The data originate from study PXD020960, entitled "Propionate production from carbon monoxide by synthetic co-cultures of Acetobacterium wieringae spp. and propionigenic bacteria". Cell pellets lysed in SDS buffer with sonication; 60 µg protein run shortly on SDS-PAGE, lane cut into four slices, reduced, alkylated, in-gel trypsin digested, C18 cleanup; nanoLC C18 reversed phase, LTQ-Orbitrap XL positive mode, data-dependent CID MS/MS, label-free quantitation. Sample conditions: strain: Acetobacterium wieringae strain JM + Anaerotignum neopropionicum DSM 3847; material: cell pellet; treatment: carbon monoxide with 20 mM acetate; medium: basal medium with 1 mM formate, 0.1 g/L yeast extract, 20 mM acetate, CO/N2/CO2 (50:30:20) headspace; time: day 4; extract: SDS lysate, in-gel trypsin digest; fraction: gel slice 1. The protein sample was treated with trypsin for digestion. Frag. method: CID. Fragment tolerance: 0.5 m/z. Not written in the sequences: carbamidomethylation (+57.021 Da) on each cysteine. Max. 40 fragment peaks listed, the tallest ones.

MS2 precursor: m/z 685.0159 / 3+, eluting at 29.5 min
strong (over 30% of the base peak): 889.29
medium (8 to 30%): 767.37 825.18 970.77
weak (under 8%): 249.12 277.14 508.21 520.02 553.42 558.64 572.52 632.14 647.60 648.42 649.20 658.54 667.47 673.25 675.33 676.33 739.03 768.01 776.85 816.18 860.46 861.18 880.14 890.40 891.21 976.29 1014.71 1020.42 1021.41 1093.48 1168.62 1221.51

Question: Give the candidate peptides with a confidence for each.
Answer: IYGADGVDFTPTAAKEIER
Certainty: 99%

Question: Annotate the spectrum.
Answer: {"1014.71": "y9+", "508.21": "y9++", "632.14": "y11++", "739.03": "y13++", "767.37": "y14++", "825.18": "y15++", "860.46": "y16++", "889.29": "y17++", "970.77": "y18++", "647.60": "y18+++", "277.14": "b2+", "880.14": "y17-H2O++", "249.12": "a2+"}

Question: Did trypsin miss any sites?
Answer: The peptide has 1, after K15.

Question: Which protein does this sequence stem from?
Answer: Formate--tetrahydrofolate ligase (fhs, A0ABY6HCB1, Acetobacterium wieringae), residues 457 to 475 (shared; other genes: 3).